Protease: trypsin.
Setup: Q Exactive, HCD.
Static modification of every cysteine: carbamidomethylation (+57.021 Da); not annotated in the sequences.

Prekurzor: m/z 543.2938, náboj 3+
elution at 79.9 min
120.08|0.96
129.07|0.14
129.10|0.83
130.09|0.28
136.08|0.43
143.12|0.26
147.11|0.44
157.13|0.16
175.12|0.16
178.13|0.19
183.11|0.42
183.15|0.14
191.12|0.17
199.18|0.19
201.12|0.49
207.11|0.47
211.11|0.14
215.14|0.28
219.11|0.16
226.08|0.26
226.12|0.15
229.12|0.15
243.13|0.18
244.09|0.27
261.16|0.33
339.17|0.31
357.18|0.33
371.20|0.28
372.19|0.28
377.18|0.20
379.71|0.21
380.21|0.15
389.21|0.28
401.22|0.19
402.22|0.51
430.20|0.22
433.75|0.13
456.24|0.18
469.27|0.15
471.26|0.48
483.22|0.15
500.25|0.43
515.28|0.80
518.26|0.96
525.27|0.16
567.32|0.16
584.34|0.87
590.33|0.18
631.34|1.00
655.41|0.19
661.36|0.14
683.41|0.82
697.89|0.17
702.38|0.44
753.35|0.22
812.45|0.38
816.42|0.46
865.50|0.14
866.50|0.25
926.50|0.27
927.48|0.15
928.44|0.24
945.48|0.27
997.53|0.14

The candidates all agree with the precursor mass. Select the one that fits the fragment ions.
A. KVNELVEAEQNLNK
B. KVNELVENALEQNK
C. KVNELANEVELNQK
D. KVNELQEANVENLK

Result: B, KVNELVENALEQNK. Matches among the b and y ions: 8 for A, 13 for B, 6 for C and 3 for D.

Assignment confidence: firm, 99%
Fragment matches: y1-H2O (129.10), y1-NH3 (130.09), y1 (147.11), int. VE-CO (201.12), int. VE-H2O (211.11), int. EL-CO (215.14), int. NE-H2O (226.08), int. VE (229.12), int. EL (243.13), int. NE (244.09), y2 (261.16), int. NEL-H2O (339.17), int. NEL (357.18), y3-H2O (371.20), y3-NH3 (372.19), y3 (389.21), int. VNEL (456.24), b4 (471.26), y4-H2O (500.25), y4 (518.26), b5-NH3 (567.32), b5 (584.34), y5 (631.34), a6 (655.41), b6 (683.41), y6 (702.38), b7 (812.45), y7 (816.42), b8 (926.50), y8-NH3 (928.44), b9 (997.53)